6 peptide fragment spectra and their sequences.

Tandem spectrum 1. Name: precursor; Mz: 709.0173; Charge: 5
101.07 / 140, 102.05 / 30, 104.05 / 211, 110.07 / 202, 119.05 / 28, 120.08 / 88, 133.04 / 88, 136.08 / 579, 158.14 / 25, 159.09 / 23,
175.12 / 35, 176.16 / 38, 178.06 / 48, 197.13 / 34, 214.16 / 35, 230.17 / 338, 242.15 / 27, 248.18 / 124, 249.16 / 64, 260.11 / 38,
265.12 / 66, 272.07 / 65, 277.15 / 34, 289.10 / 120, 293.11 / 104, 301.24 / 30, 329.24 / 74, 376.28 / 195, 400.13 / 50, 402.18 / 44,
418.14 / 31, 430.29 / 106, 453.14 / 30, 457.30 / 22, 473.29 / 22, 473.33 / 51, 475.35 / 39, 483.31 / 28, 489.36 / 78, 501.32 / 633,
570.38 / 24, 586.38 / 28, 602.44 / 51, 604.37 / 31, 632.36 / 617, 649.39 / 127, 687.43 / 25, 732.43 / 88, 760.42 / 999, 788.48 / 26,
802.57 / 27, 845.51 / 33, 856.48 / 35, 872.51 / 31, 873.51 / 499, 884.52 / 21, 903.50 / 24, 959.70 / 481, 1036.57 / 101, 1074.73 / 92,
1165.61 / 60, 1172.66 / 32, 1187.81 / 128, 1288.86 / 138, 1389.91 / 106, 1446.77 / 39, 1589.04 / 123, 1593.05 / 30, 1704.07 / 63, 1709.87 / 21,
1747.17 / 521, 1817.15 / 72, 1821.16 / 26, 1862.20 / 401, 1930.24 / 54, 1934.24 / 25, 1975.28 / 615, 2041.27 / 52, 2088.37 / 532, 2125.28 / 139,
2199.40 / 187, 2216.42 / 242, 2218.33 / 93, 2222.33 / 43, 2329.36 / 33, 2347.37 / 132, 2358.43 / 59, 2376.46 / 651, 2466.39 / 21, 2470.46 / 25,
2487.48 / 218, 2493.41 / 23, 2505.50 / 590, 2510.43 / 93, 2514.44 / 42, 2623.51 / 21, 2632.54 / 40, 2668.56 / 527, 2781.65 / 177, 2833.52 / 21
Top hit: (+229.16)-VTAMQLYEC(+57.02)QLIDK(+229.16)TTLDK(+229.16)LLK(+229.16) (99%)
Explained peaks: 376.28 y1, 489.36 y2, 602.44 y3, 959.70 y4, 1074.73 y5, 1187.81 y6, 1288.86 y7, 1389.91 y8, 1747.17 y9, 1862.20 y10, 1975.28 y11, 2088.37 y12, 2216.42 y13, 2376.46 y14, 2505.50 y15, 2668.56 y16, 2781.65 y17, 329.24 b1, 430.29 b2, 501.32 b3, 632.36 b4, 760.42 b5, 873.51 b6, 1036.57 b7, 1165.61 b8, 2199.40 y13-17, 2358.43 y14-18, 2487.48 y15-18, 483.31 b3-18, 856.48 b6-17, 301.24 a1, 473.33 a3, 604.37 a4, 732.43 a5, 845.51 a6, 214.16 int QL-28, 242.15 int QL, 249.16 int LY-28, 260.11 int MQ, 265.12 int YE-28, 277.15 int LY, 289.10 int C(+57.02)Q, 293.11 int YE, 400.13 int EC(+57.02)Q-18, 402.18 int C(+57.02)QL, 418.14 int EC(+57.02)Q, 453.14 int YEC(+57.02), 473.29 int DK(+229.16), 586.38 int IDK(+229.16), 687.43 int IDK(+229.16)T, 101.07 immonium Q, 102.05 immonium E, 104.05 immonium M, 133.04 immonium C(cam), 136.08 immonium Y, 230.17 whole tag

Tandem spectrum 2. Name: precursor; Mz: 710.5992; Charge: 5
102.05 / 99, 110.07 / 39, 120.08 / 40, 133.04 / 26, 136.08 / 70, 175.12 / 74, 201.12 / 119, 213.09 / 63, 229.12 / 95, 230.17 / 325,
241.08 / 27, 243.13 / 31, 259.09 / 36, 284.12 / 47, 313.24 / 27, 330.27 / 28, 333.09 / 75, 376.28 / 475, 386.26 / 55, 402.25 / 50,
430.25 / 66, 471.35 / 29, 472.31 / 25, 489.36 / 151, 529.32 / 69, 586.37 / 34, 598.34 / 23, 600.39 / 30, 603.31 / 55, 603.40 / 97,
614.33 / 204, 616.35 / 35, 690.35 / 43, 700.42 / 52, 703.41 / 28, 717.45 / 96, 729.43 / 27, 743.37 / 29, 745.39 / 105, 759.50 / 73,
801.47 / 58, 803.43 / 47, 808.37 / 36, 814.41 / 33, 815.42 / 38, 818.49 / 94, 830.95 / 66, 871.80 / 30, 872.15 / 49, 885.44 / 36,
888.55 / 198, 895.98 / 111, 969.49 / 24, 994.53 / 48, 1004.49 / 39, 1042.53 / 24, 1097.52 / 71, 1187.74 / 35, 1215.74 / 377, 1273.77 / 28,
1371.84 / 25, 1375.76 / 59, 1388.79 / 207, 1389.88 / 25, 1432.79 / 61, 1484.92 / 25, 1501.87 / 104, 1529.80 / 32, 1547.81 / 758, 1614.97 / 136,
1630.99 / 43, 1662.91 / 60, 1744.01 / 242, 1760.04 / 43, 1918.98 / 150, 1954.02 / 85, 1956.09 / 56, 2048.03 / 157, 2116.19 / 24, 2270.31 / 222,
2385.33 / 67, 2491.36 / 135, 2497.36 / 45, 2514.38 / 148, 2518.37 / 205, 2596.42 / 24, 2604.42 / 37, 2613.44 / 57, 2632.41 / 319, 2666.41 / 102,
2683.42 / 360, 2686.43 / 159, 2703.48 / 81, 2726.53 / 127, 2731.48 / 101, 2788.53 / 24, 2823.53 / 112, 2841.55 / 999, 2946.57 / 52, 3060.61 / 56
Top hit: (+229.16)-AEVSELK(+229.16)C(+57.02)GDLEEELK(+229.16)NVTNNLK(+229.16) (99%)
Explained peaks: 376.28 y1, 489.36 y2, 603.40 y3, 717.45 y4, 818.49 y5, 1630.99 y10, 1760.04 y11, 430.25 b2, 529.32 b3, 616.35 b4, 745.39 b5, 1215.74 b7, 1375.76 b8, 1432.79 b9, 1547.81 b10, 830.95 b11^2+, 1918.98 b13, 2048.03 b14, 2518.37 b16, 2632.41 b17, 2731.48 b18, 2946.57 b20, 3060.61 b21, 471.35 y2-18, 586.37 y3-17, 700.42 y4-17, 801.47 y5-17, 1371.84 y8-17, 1484.92 y9-17, 598.34 b4-18, 1529.80 b10-18, 1187.74 a7, 2604.42 a17, 2703.48 a18, 333.09 int C(+57.02)GD, 600.39 int ELK(+229.16), 690.35 int K(+229.16)C(+57.02)GD, 729.43 int EELK(+229.16), 102.05 immonium E, 133.04 immonium C(cam), 230.17 whole tag

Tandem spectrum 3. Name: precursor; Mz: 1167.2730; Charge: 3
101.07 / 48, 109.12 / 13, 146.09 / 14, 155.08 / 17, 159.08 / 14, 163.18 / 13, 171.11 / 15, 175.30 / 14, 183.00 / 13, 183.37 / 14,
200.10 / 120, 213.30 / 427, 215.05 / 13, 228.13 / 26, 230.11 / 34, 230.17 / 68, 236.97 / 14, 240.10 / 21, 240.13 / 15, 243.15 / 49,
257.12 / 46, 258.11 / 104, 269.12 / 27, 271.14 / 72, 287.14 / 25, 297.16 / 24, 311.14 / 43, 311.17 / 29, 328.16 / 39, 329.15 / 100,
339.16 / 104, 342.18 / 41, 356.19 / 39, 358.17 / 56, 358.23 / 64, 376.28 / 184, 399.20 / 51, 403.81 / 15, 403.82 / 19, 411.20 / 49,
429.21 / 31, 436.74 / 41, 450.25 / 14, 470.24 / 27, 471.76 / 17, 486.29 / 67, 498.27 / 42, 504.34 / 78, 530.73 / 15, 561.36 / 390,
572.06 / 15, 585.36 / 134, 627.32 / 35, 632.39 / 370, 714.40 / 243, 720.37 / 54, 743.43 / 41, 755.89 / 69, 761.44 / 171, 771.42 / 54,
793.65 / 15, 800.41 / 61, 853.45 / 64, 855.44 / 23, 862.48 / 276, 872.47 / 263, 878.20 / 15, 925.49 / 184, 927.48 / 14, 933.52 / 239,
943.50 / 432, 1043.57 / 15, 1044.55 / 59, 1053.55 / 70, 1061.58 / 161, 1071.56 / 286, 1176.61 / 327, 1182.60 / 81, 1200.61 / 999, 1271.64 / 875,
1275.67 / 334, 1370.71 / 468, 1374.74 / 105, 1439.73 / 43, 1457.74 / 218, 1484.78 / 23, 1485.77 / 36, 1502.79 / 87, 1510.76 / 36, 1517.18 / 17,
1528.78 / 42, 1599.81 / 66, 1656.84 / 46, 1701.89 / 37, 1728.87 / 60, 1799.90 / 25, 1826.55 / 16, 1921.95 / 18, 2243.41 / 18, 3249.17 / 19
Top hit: (+229.16)-QQVEGTAQEAVSAAGAAAQQVVDQATEAGQK(+229.16) (99%)
Explained peaks: 376.28 y1, 504.34 y2, 561.36 y3, 632.39 y4, 761.44 y5, 862.48 y6, 933.52 y7, 1061.58 y8, 1176.61 y9, 1275.67 y10, 1374.74 y11, 1502.79 y12, 1701.89 y14, 358.23 b1, 486.29 b2, 585.36 b3, 714.40 b4, 771.42 b5, 872.47 b6, 943.50 b7, 1071.56 b8, 1200.61 b9, 1271.64 b10, 1370.71 b11, 1457.74 b12, 1528.78 b13, 1599.81 b14, 1656.84 b15, 743.43 y5-18, 1043.57 y8-18, 1044.55 y8-17, 1484.78 y12-18, 1485.77 y12-17, 855.44 b6-17, 925.49 b7-18, 1053.55 b8-18, 1182.60 b9-18, 1439.73 b12-18, 159.08 int GT, 171.11 int AV, 200.10 int AQ, 228.13 int QV, 230.11 int GTA, 240.10 int QE-18, 257.12 int QQ, 258.11 int QE, 271.14 int AAQ, 287.14 int SAAG, 311.14 int AQE-18, 328.16 int AQQ, 329.15 int AQE, 342.18 int AAAQ, 356.19 int QQV, 358.17 int GTAQ, 399.20 int AAQQ, 101.07 immonium Q, 230.17 whole tag

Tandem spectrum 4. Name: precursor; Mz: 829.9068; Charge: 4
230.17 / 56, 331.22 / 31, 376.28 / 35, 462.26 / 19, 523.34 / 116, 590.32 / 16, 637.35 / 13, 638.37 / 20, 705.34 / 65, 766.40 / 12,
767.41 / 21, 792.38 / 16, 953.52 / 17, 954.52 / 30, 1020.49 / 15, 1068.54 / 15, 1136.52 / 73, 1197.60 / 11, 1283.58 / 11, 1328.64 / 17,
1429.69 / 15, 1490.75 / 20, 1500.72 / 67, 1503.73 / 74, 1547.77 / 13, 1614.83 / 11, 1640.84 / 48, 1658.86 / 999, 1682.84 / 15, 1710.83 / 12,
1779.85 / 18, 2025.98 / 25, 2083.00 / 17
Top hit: (+229.16)-DK(+229.16)ATFGC(+57.02)HDGYSLDGPEEIEC(+57.02)TK(+229.16) (90%)
Explained peaks: 376.28 y1, 637.35 y3, 766.40 y4, 1490.75 b9, 1547.77 b10, 1710.83 b11, 2025.98 b14, 2083.00 b15, 1779.85 b12-18, 1682.84 a11, 230.17 whole tag

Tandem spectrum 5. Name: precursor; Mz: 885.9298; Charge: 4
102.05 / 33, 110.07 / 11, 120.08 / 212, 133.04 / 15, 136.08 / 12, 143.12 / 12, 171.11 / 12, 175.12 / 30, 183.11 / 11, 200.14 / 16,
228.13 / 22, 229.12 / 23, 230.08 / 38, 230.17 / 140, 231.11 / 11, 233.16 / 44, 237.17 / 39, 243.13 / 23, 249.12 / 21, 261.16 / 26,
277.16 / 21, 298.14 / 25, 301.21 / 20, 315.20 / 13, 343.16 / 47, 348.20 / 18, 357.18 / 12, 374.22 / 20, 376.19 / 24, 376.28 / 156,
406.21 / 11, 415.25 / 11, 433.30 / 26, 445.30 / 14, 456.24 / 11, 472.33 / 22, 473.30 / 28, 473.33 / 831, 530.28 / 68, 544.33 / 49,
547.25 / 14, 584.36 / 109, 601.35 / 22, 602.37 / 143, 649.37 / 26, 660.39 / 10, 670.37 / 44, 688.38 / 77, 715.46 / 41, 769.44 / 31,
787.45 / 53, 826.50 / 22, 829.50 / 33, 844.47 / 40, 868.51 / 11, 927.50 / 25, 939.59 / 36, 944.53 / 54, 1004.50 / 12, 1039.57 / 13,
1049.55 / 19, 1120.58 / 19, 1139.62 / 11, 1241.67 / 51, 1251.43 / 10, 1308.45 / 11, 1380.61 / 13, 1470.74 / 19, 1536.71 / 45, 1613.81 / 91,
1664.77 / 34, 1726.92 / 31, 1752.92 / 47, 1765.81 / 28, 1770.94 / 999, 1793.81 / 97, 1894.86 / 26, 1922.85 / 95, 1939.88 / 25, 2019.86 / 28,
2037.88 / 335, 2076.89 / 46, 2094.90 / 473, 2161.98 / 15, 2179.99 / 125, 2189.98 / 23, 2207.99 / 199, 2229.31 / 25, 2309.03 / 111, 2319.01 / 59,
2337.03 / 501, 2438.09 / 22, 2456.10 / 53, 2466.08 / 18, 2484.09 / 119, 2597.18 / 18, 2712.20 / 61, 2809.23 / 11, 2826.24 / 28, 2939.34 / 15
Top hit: (+229.16)-GSVAGSVGC(+57.02)C(+57.02)SERQEEDGLEFLDNLEPK(+229.16) (99%)
Explained peaks: 376.28 y1, 473.33 y2, 237.17 y2^2+, 602.37 y3, 715.46 y4, 829.50 y5, 415.25 y5^2+, 944.53 y6, 374.22 b2, 473.30 b3, 544.33 b4, 601.35 b5, 688.38 b6, 787.45 b7, 844.47 b8, 1004.50 b9, 1380.61 b12, 1536.71 b13, 1664.77 b14, 1793.81 b15, 1922.85 b16, 2037.88 b17, 2094.90 b18, 2207.99 b19, 2337.03 b20, 2484.09 b21, 2597.18 b22, 2712.20 b23, 2826.24 b24, 2939.34 b25, 584.36 y3-18, 927.50 y6-17, 670.37 b6-18, 769.44 b7-18, 2019.86 b17-18, 2076.89 b18-18, 2189.98 b19-18, 2319.01 b20-18, 2466.08 b21-18, 2809.23 b24-17, 445.30 a3, 660.39 a6, 1765.81 a15, 1894.86 a16, 2179.99 a19, 2309.03 a20, 2456.10 a21, 143.12 int VA-28, 171.11 int VA, 200.14 int NL-28, 228.13 int NL, 229.12 int LD, 230.08 int DN, 233.16 int FL-28, 243.13 int LE, 261.16 int FL, 343.16 int LDN, 357.18 int NLE, 376.19 int FLD, 456.24 int LDNL, 102.05 immonium E, 120.08 immonium F, 133.04 immonium C(cam), 230.17 whole tag

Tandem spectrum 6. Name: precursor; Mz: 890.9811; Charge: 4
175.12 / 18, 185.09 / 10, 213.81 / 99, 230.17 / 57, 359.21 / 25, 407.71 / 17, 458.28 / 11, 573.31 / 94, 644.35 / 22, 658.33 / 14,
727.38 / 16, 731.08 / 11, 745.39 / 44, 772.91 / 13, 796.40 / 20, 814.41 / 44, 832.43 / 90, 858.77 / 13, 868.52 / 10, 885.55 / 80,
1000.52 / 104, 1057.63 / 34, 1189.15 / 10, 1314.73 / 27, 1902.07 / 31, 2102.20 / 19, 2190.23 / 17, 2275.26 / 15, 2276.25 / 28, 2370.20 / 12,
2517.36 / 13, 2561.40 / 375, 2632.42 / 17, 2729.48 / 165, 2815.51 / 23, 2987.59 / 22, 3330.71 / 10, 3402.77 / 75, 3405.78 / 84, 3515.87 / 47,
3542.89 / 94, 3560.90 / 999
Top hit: (+229.16)-EVDATSPAPSTSSTVK(+229.16)TEGAEATPGAQK(+229.16)R (99%)
Explained peaks: 175.12 y1, 885.55 y6, 1057.63 y8, 1314.73 y11, 772.91 y13^2+, 1902.07 y14, 2102.20 y16, 2276.25 y18, 1189.15 y19^2+, 2561.40 y21, 2632.42 y22, 2729.48 y23, 359.21 b1, 458.28 b2, 573.31 b3, 644.35 b4, 745.39 b5, 832.43 b6, 1000.52 b8, 868.52 y6-17, 727.38 b5-18, 814.41 b6-18, 3560.90 parent, 185.09 int SP, 230.17 whole tag

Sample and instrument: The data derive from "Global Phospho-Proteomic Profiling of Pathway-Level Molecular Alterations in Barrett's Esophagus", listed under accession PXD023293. The biological material was derived from Homo sapiens. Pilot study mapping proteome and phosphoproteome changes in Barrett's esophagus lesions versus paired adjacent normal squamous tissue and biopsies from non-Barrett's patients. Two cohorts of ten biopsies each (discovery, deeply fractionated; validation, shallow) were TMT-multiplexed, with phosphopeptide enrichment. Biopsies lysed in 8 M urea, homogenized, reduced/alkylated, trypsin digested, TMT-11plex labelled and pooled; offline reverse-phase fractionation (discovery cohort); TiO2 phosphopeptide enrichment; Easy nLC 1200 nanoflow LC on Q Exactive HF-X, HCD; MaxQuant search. Digestion: trypsin. Acquisition instrument: Q Exactive HF-X. Multiply charged fragments may be listed at their singly charged m/z, since the data were charge-deconvoluted.